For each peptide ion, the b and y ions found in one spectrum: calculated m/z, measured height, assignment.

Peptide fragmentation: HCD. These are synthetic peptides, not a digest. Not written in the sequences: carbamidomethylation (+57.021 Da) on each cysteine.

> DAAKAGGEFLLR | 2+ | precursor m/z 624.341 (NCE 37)
175.119  28.61 (y1)
187.071  58.35 (b2)
258.108  8.73 (b3)
288.203  5.08 (y2)
386.203  2.29 (b4)
396.224  0.12 (y7++)
401.287  3.39 (y3)
457.241  12.21 (b5)
495.790  15.94 (y9++)
514.262  1.50 (b6)
548.355  13.89 (y4)
566.827  1.19 (y11++)
677.398  2.14 (y5)
700.326  0.52 (b8)
734.420  8.01 (y6)
791.441  58.94 (y7)
847.394  0.65 (b9)
862.478  100.00 (y8)
960.479  0.32 (b10)
990.573  15.48 (y9)
1061.610  4.81 (y10)
1132.647  0.12 (y11)

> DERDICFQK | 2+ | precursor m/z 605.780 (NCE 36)
147.113  45.17 (y1)
245.077  7.33 (b2)
258.606  2.75 (b4++)
275.171  13.46 (y2)
315.148  3.18 (b5++)
395.163  10.05 (b6++)
401.178  16.86 (b3)
422.240  11.94 (y3)
468.698  0.85 (b7++)
483.745  6.67 (y7++)
516.205  55.86 (b4)
548.266  32.08 (y8++)
582.270  13.02 (y4)
629.289  68.12 (b5)
695.354  5.17 (y5)
789.320  100.00 (b6)
810.381  4.85 (y6)
936.388  53.37 (b7)
1064.447  27.66 (b8)

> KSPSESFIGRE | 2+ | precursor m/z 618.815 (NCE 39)
148.060  10.27 (y1)
216.134  16.13 (b2)
304.162  3.71 (y2)
361.183  29.73 (y3)
474.267  25.41 (y4)
511.251  26.20 (y9++)
545.288  1.39 (b10++)
621.336  24.41 (y5)
708.367  78.82 (y6)
837.410  40.35 (y7)
924.442  98.90 (y8)
1021.495  100.00 (y9)
1108.527  46.86 (y10)

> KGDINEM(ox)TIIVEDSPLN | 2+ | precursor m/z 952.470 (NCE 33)
133.061  7.17 (y1)
246.145  14.18 (y2)
301.151  2.15 (b3)
343.198  100.00 (y3)
414.235  3.44 (b4)
430.230  14.47 (y4)
453.205  3.00 (b8++)
509.747  6.62 (b9++)
528.278  2.96 (b5)
545.257  2.04 (y5)
566.289  8.46 (b10++)
615.824  3.57 (b11++)
657.320  5.95 (b6)
674.299  3.11 (y6)
773.368  4.45 (y7)
781.374  1.23 (b14++)
804.356  4.69 (b7)
886.443  1.85 (b16++)
886.452  1.85 (y8)
905.403  9.04 (b8)
1018.487  29.32 (b9)
1131.571  28.76 (b10)
1230.640  12.11 (b11)
1359.682  4.12 (b12)
1474.709  2.96 (b13)
1561.741  2.45 (b14)

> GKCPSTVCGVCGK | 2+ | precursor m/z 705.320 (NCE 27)
186.124  26.25 (b2)
204.134  2.69 (y2)
346.154  47.68 (b3)
364.165  12.46 (y3)
520.255  5.07 (y5)
532.747  4.99 (y10++)
603.757  6.56 (b11++)
612.762  65.23 (y11++)
680.285  14.22 (y6)
730.355  2.26 (b7)
779.354  6.83 (y7)
880.402  2.20 (y8)
967.434  6.81 (y9)
1046.476  7.90 (b10)
1064.486  100.00 (y10)
1206.506  4.70 (b11)
1224.517  23.08 (y11)

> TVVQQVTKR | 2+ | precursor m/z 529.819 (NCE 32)
175.119  21.58 (y1)
201.123  65.53 (b2)
300.192  6.94 (b3)
380.227  9.32 (y6++)
404.262  10.31 (y3)
429.761  49.78 (y7++)
479.296  8.68 (y8++)
503.330  20.51 (y4)
556.309  3.00 (b5)
631.389  43.73 (y5)
759.447  67.87 (y6)
858.516  100.00 (y7)

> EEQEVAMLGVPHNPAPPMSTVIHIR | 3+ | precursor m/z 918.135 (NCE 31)
175.119  17.80 (y1)
259.092  5.65 (b2)
288.203  6.63 (y2)
387.151  13.77 (b3)
425.262  8.54 (y3)
516.194  15.48 (b4)
527.297  11.68 (y9++)
538.346  4.53 (y4)
575.824  73.00 (y10++)
615.262  8.70 (b5)
637.414  3.48 (y5)
686.299  9.45 (b6)
716.890  5.91 (y13++)
738.462  2.62 (y6)
785.420  4.60 (y14++)
817.340  4.61 (b7)
825.494  9.77 (y7)
833.946  47.09 (y15++)
883.480  5.19 (y16++)
911.991  13.02 (y17++)
930.424  3.81 (b8)
956.535  6.43 (y8)
968.533  10.68 (y18++)
987.445  4.38 (b9)
1034.053  11.98 (y19++)
1053.587  28.37 (y9)
1069.572  26.95 (y20++)
1119.106  7.49 (y21++)
1150.640  100.00 (y10)
1183.627  6.20 (y22++)
1221.677  6.29 (y11)
1318.730  80.37 (y12)
1432.773  15.19 (y13)
1569.832  3.23 (y14)
1666.885  13.75 (y15)

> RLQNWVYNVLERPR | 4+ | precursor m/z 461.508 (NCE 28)
175.119  1.12 (y1)
214.640  0.67 (y3++)
270.192  2.92 (b2)
272.172  1.79 (y2)
349.530  1.51 (y8+++)
349.690  3.34 (b5++)
382.552  0.37 (y9+++)
385.238  2.60 (y6++)
398.251  6.32 (b3)
428.273  1.93 (y3)
442.259  9.50 (y7++)
444.579  0.25 (y10+++)
512.294  23.77 (b4)
523.791  100.00 (y8++)
557.315  1.07 (y4)
573.325  42.14 (y9++)
587.312  0.40 (b9++)
666.365  4.19 (y10++)
698.373  13.00 (b5)
723.386  1.52 (y11++)
769.468  0.95 (y6)
797.442  1.89 (b6)
883.511  0.40 (y7)

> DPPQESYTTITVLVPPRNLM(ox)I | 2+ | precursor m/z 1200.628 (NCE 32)
567.241  6.24 (b5)
792.463  35.03 (y14++)
817.336  8.18 (b7)
856.471  100.00 (y7)
918.384  7.03 (b8)
955.539  10.60 (y8)
1019.432  5.41 (b9)
1068.623  10.23 (y9)
1132.516  4.41 (b10)
1268.740  15.21 (y11)
1381.824  4.85 (y12)